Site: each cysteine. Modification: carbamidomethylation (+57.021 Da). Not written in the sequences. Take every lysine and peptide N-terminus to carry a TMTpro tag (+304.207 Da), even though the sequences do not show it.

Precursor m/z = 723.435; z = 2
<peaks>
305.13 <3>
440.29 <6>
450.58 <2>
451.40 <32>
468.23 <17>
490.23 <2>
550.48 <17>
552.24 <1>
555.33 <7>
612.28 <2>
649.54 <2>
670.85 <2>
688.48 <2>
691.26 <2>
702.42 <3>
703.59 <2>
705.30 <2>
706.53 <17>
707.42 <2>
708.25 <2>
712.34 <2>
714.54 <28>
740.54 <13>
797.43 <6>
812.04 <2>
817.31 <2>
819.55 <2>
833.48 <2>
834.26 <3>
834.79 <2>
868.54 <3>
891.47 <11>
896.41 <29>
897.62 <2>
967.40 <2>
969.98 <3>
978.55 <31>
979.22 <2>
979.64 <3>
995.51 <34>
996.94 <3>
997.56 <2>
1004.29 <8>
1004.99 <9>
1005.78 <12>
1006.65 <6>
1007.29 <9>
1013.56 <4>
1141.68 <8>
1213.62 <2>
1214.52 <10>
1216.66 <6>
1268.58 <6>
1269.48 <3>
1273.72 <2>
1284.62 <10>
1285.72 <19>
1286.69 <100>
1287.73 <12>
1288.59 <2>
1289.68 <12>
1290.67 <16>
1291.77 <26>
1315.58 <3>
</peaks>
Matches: {"YSGQGVVK": "confident"}
Modified residues: only the fixed ones
Molecular formula: C53[13C]14H110N12[15N]4O18
Bond coverage: 7 of 7
Protein: WD repeat-containing protein 1 (Wdr1, O88342)
Protein's organism: Mus musculus
Precursor neutral mass: 1444.855 Da
Ions assigned: 440.29 is a1; 451.40 is y1; 468.23 is b1; 550.48 is y2; 555.33 is b2; 612.28 is b3; 649.54 is y3; 688.48 is y4-H2O; 706.53 is y4; 707.42 is y4 13C; 712.34 is a4; 714.54 is precursor-H2O 2+; 740.54 is b4; 797.43 is b5; 868.54 is a6; 891.47 is y6; 896.41 is b6; 978.55 is y7; 995.51 is b7

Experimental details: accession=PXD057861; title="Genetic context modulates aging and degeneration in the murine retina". The sample originates from Mus musculus. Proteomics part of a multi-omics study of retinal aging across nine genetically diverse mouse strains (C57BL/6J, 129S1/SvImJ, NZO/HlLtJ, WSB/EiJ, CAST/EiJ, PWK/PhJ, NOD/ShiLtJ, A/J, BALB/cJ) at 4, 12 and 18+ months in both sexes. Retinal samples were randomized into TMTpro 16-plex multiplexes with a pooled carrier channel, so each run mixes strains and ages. Experimental condition: material: retina; mixed conditions: nine mouse strains at 4, 12 and 18 months, both sexes, plus pooled carrier channel. For digestion, trypsin was used. Fragmentation: CID; instrument: Orbitrap Eclipse. Low-resolution MS/MS; allow 0.5 m/z on fragment masses.